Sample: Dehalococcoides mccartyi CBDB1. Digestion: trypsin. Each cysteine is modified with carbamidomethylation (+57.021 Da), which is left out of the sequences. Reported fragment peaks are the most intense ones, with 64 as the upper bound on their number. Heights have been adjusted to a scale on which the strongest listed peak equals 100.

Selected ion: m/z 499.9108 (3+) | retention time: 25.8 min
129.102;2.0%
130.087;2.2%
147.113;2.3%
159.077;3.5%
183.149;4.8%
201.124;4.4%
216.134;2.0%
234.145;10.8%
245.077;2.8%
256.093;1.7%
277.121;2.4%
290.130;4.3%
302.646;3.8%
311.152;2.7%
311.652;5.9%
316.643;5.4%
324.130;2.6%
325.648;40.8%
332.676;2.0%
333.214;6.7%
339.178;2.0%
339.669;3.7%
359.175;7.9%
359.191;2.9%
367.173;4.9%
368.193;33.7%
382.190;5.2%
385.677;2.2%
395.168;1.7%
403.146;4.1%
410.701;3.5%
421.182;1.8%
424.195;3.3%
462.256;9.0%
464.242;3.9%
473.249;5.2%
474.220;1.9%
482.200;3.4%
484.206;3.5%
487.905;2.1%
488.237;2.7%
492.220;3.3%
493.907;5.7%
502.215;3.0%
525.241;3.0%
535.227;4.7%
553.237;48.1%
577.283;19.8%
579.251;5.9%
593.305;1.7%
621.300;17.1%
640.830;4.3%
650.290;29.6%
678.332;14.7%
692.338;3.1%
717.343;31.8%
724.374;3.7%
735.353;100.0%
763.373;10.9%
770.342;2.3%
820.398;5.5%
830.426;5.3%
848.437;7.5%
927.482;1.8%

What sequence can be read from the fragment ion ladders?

Precursor: m/z 499.9108; charge: 3+; neutral mass: 1496.711 Da.

y fragments, read from the C-terminus, starting with one water and one proton (19.018):
y1 147.113: +128.095 = K
y2 234.145: +87.032 = S
y3 333.214: +99.069 = V
y4 462.256: +129.042 = E
y5 577.283: +115.027 = D
y6 678.332: +101.049 = T
y7 735.353: +57.021 = G
y8 848.437: +113.084 = L/I
Step from the final y ion to the whole peptide (MH+): 649.28 = a stretch that the mass alone does not identify

The b ions, taken from the N-terminus, build up from a proton (1.007):
b2 159.077: +158.070 = tentatively A + S, or G + T, order unknown
b4 367.173: +208.096 = tentatively A + H, order unknown
b5 424.195: +57.022 = G
b6 553.237: +129.042 = E
b7 650.290: +97.053 = P
b8 763.373: +113.083 = L/I
b9 820.398: +57.025 = G

Partial sequence: [gap 158.070][gap 208.096]GEPLGTDEVSK. Read L as L or I.

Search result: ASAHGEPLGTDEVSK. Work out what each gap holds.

- AS: calculated 158.069, observed 158.070
- AH: calculated 208.096, observed 208.096
Whole peptide: calculated 1496.711 Da, measured 1496.711.

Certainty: 99%
Explained peaks: 735.35 = y7; 553.24 = b6; 325.65 = b7 2+; 717.34 = y7-H2O; 650.29 = b7; 577.28 = y5; 678.33 = y6; 763.37 = b8; 234.15 = y2; 462.26 = y4; 359.18 = y7-H2O 2+; 848.44 = y8; 333.21 = y3; 493.91 = prec-H2O 3+; 820.40 = b9; 316.64 = b7-H2O 2+; 830.43 = y8-H2O; 382.19 = b8 2+; 473.25 = y9 2+; 367.17 = b4; 535.23 = b6-H2O; 403.15 = internal GTDE; 464.24 = y9-H2O 2+; 339.67 = y6 2+; 159.08 = b2; 410.70 = b9 2+; 424.20 = b5; 525.24 = a6; 245.08 = internal DE; 324.13 = internal HGE; 277.12 = b6 2+; 147.11 = y1; 130.09 = y1-NH3; 216.13 = y2-H2O; 129.10 = y1-H2O; 339.18 = a4; 421.18 = internal HGEP; 927.48 = y9-H2O; 395.17 = internal AHGE